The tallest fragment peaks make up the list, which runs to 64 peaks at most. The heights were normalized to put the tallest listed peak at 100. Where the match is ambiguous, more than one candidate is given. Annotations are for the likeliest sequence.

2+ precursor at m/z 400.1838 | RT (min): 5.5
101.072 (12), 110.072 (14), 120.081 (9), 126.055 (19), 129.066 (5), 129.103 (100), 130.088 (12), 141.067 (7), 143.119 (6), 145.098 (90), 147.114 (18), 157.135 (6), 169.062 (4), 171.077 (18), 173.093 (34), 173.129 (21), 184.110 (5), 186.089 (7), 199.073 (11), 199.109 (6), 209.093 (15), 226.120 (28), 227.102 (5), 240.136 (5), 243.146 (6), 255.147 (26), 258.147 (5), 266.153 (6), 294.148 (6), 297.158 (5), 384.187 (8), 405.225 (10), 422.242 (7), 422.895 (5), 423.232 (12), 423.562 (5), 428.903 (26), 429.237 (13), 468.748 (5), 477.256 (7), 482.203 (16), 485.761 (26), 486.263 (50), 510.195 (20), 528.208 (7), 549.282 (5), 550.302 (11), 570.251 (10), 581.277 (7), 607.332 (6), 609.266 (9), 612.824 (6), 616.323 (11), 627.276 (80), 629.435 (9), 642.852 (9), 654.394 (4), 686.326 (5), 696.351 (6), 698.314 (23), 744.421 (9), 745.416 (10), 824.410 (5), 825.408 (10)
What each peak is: imm H at 110.07; a2 at 145.10; b2 at 173.09; int. AGG at 186.09; y2 at 255.15; y3 at 384.19; y5 at 570.25; y6-H2O at 609.27; y6 at 627.28; y7 at 698.31
Interpretation: TAGGEEHV
Certainty: very high
Runners-up: none in contention
Modified residues: none
Calculated monoisotopic mass: 798.3508 Da
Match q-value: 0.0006
Precursor neutral mass: 798.353 Da

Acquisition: The sample was taken from Acididesulfobacillus acetoxydans. Recorded for this sample: strain: DSM 29876; material: cells; medium: anoxic basal medium with glycerol and yeast extract; time: mid-exponential phase; treatment: nitrate as electron acceptor (20 mM nitrate). The digesting enzyme was trypsin. Mass spectrometer: Orbitrap Exploris 480. Fragmentation method: HCD.